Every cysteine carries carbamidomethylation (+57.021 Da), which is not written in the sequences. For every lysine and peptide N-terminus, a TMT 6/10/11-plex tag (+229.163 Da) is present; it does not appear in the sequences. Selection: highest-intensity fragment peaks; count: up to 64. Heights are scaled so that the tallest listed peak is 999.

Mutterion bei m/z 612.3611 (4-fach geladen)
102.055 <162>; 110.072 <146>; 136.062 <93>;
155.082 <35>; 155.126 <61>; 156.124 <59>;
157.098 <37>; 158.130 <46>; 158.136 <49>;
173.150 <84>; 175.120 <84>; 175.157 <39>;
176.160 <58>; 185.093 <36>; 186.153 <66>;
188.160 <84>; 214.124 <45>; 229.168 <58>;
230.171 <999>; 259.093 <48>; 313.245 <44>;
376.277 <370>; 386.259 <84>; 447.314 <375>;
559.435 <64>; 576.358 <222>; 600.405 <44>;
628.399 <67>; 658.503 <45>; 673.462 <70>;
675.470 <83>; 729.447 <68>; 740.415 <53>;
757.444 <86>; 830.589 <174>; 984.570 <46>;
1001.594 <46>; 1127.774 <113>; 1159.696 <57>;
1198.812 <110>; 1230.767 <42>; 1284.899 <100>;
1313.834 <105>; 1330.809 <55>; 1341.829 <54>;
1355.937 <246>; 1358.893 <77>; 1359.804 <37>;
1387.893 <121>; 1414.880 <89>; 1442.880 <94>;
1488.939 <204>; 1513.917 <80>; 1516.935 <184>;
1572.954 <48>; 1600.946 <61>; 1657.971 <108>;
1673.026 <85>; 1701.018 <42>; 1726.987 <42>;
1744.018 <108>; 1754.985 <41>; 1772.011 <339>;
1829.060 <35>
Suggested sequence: RIEELNKTASGNVEAK
Confidence in the match: very strong
Theoretical neutral mass: 2445.4160 Da
Mass error: -0.3 ppm
Share of listed intensity explained: 52%
Backbone bonds with an ion: 12 of 15
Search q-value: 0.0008
Source protein: Metastasis-associated protein MTA3 (MTA3, Q9BTC8)
Residues: 26-41
Residues the ladder does not order: R1-E3, L5-N6
Peak annotations:
* 102.06 = imm(E)
* 230.17 = intact tag
* 376.28 = y(1)
* 447.31 = y(2)
* 576.36 = y(3)
* 600.41 = a(3)
* 628.40 = b(3)
* 729.45 = a(4)
* 740.42 = b(4)-17
* 757.44 = b(4)
* 984.57 = b(6)
* 1313.83 = a(7)
* 1341.83 = b(7)
* 1414.88 = a(8)
* 1442.88 = b(8)
* 1513.92 = b(9)
* 1572.95 = a(10)
* 1600.95 = b(10)
* 1657.97 = b(11)
* 1744.02 = a(12)
* 1754.99 = b(12)-17
* 1772.01 = b(12)

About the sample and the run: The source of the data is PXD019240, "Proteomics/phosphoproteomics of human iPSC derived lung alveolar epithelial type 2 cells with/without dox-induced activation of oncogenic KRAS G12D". Sample origin: Homo sapiens. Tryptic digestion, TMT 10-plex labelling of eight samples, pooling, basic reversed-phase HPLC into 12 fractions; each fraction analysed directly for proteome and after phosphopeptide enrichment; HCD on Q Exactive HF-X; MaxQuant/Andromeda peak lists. Sample conditions: strain: iPSC line with NKX2-1 GFP and SFTPC tdTomato reporters; material: iPSC-derived alveolar epithelial type 2 cells; genotype: doxycycline-inducible KRAS G12D in AAVS1; extract: whole proteome; tmt mix: doxycycline vs vehicle. Digestion protease: trypsin. Run on Q Exactive HF-X. Peaks come from MaxQuant's processed lists, in which most multiply charged fragments are given as 1+.